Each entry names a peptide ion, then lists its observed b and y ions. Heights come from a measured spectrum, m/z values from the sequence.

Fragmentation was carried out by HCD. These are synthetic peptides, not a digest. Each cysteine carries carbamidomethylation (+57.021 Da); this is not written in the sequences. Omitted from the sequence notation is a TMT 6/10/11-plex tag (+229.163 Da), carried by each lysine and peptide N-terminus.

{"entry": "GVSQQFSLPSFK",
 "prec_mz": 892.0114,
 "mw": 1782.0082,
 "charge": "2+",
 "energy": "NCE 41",
 "peakList": [[287.19, 46, "b(1)+"], [376.28, 37, "y(1)+"], [386.26, 39, "b(2)+"], [473.29, 30, "b(3)+"], [523.34, 23, "y(2)+"], [601.35, 39, "b(4)+"], [610.38, 13, "y(3)+"], [707.43, 100, "y(4)+"], [729.41, 53, "b(5)+"], [820.51, 11, "y(5)+"], [876.48, 33, "b(6)+"], [907.55, 9, "y(6)+"], [963.51, 42, "b(7)+"], [1054.61, 5, "y(7)+"], [1076.59, 10, "b(8)+"], [1182.67, 2, "y(8)+"], [1260.68, 1, "b(10)+"], [1397.76, 1, "y(10)+"]]}

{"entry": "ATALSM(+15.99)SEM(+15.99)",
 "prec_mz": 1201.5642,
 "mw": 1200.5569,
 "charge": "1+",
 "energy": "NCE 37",
 "peakList": [[166.05, 4, "y(1)+"], [301.21, 30, "b(1)+"], [382.13, 2, "y(3)+"], [402.26, 49, "b(2)+"], [473.29, 100, "b(3)+"], [586.38, 71, "b(4)+"], [673.41, 59, "b(5)+"], [820.44, 4, "b(6)+"], [907.48, 6, "b(7)+"], [1036.52, 3, "b(8)+"]]}

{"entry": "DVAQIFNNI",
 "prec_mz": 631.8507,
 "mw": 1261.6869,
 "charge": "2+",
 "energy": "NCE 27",
 "peakList": [[132.10, 1, "y(1)+"], [246.14, 24, "y(2)+"], [360.19, 11, "y(3)+"], [444.27, 4, "b(2)+"], [507.26, 6, "y(4)+"], [515.30, 12, "b(3)+"], [643.36, 73, "b(4)+"], [756.45, 100, "b(5)+"], [903.51, 38, "b(6)+"], [1017.56, 21, "b(7)+"]]}

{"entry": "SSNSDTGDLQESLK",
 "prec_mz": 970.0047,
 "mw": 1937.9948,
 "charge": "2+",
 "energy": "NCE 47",
 "peakList": [[317.20, 100, "b(1)+"], [376.28, 92, "y(1)+"], [404.23, 53, "b(2)+"], [489.36, 25, "y(2)+"], [518.28, 46, "b(3)+"], [576.39, 24, "y(3)+"], [605.31, 16, "b(4)+"], [705.43, 12, "y(4)+"], [720.34, 78, "b(5)+"], [821.38, 8, "b(6)+"], [833.49, 4, "y(5)+"], [878.41, 8, "b(7)+"], [946.58, 3, "y(6)+"], [993.43, 61, "b(8)+"], [1106.52, 5, "b(9)+"], [1234.57, 3, "b(10)+"]]}

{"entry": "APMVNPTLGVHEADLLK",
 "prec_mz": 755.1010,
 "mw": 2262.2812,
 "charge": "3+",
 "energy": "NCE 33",
 "peakList": [[301.21, 52, "b(1)+"], [376.28, 72, "y(1)+"], [489.36, 49, "y(2)+"], [527.81, 67, "y(7)++"], [529.30, 27, "b(3)+"], [602.44, 56, "y(3)+"], [605.85, 11, "y(9)++"], [628.37, 44, "b(4)+"], [662.40, 11, "y(10)++"], [673.88, 32, "b(11)++"], [717.47, 42, "y(4)+"], [738.40, 40, "b(12)++"], [742.41, 100, "b(5)+"], [761.45, 34, "y(12)++"], [788.51, 80, "y(5)+"], [831.43, 27, "b(14)++"], [887.97, 8, "b(15)++"], [917.55, 78, "y(6)+"], [940.51, 11, "b(7)+"], [982.05, 10, "y(16)++"], [1053.60, 34, "b(8)+"], [1054.61, 76, "y(7)+"], [1110.62, 41, "b(9)+"], [1209.69, 44, "b(10)+"], [1210.70, 59, "y(9)+"], [1323.78, 6, "y(10)+"]]}